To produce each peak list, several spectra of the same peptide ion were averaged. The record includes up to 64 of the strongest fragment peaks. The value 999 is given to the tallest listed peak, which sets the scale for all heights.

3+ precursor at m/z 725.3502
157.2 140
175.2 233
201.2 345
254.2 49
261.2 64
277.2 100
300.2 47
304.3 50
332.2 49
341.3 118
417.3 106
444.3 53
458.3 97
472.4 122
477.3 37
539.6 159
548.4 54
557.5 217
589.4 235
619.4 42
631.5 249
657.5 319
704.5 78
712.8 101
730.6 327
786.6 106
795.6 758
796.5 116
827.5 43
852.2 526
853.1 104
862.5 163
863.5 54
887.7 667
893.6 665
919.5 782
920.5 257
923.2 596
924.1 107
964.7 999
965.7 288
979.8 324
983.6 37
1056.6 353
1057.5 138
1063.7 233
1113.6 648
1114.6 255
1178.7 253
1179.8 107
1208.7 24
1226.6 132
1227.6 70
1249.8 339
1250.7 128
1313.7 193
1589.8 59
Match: SELAALFESLGHGASDDEVAR (0.99)
Molecular formula: C92H144N26O35
Theoretical neutral mass: 2173.0287 Da
Matched intensity: 62%
Cleavages seen: 13 of 20
Stretches of unproven order: S1-E2, F7-E8, A14-D16, D17-A20
Labelled peaks:
y(9)+	919.5
y(15)++	795.6
y(17)++	887.7
y(11)+	1113.6
y(18)++	923.2
y(16)++	852.2
y(10)+	1056.6
b(4)++	201.2
y(19)++	979.8
y(13)++	657.5
y(9)+ iso1	920.5
y(11)+ iso1	1114.6
y(5)+	589.4
y(1)+	175.2
y(11)++	557.5
y(13)+	1313.7
y(8)+	862.5
y(1)-H2O+	157.2
y(10)+ iso1	1057.5
y(12)+	1226.6
b(5)+	472.4
y(15)-H2O++	786.6
y(14)-H2O++	712.8
y(12)+ iso1	1227.6
y(15)+	1589.8
y(8)+ iso1	863.5
y(11)-H2O++	548.4
a(5)+	444.3
b(12)-H2O++	619.4
y(12)-H2O+	1208.7

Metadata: Organism(s): Zea mays. Fragmented using HCD. Fragments were measured at unit resolution, so match them within 0.5 m/z.